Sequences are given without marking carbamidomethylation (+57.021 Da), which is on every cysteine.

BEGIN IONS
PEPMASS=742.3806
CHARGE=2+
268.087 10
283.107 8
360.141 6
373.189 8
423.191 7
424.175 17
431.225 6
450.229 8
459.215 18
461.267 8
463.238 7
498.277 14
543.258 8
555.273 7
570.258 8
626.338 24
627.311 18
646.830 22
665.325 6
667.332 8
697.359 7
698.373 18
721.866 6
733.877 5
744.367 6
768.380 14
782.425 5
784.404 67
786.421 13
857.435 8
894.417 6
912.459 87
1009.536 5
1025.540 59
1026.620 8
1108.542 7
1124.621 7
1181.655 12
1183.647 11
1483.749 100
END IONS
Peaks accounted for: 498.277 is y4 | 626.338 is y5 +Q | 784.404 is y7 +SA | 912.459 is y8 +Q | 1025.540 is y9 +I | 1124.621 is y10 +V | 1181.655 is y11 +G | 459.215 is b5 | 646.830 is y12-NH3++ | 555.273 is b6-NH3 | 431.225 is a5 | 733.877 is precursor-NH3++ | 1483.749 is precursor
Peptide: SSQGVIQSAQHVSR
Probability: 0.99
Mods: none; Calculated mass: 1482.7539 Da; Matched intensity: 64%; Cleavages seen: 7 of 13; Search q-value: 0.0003; Taxon: Mus musculus; Stretches of unproven order: S1-Q3, S8-A9, H11-R14

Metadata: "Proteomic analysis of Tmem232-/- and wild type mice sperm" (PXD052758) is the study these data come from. The analysed material came from Mus musculus. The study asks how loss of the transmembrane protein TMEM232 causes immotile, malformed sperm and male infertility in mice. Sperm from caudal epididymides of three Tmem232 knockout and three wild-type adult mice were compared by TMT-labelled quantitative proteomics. Conditions of this sample: material: sperm from caudal epididymis; time: 8 weeks old; multiplexed genotypes: Tmem232 knockout and wild type. The digesting enzyme was trypsin. Recorded on timsTOF Pro. Fragment m/z values are singly charged equivalents where a charge could be assigned, and as recorded otherwise.